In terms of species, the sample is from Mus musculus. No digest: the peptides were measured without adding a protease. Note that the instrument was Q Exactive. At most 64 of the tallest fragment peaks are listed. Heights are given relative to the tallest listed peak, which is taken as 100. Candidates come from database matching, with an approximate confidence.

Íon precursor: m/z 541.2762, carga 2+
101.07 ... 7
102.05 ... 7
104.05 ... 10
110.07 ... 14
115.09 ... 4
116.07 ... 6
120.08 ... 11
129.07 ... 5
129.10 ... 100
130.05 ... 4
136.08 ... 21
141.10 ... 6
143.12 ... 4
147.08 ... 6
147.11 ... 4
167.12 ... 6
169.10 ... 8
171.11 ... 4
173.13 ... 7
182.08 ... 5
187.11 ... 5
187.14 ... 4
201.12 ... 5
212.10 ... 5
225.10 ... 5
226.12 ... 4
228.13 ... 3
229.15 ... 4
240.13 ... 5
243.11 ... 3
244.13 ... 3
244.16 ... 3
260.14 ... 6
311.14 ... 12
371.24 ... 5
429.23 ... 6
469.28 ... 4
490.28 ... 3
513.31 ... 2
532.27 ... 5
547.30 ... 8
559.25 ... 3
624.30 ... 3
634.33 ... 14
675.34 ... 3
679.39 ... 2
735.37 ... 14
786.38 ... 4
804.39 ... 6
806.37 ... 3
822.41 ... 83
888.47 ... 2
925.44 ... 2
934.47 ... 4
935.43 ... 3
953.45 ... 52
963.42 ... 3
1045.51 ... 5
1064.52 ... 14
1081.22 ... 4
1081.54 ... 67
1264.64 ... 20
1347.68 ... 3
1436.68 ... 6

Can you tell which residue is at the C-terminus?
F, that is, phenylalanine.

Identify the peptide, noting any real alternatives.
KMSTSGPRAF (near certain, 99%)

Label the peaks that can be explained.
immonium M (104.05), immonium F (120.08), b2-NH3 (243.11), b2 (260.14), y4 (490.28), parent-H2O(2+) (532.27), y5 (547.30), y6 (634.33), y7 (735.37), y8-H2O (804.39), y8 (822.41), y9-H2O (935.43), y9 (953.45), parent (1081.54)

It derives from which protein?
Keratin, type II cytoskeletal 8 (Krt8, P11679), residues 11 to 20.

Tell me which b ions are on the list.
b2.

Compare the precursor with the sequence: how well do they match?
The deviation from the calculated m/z of 541.2766 is -0.7 ppm.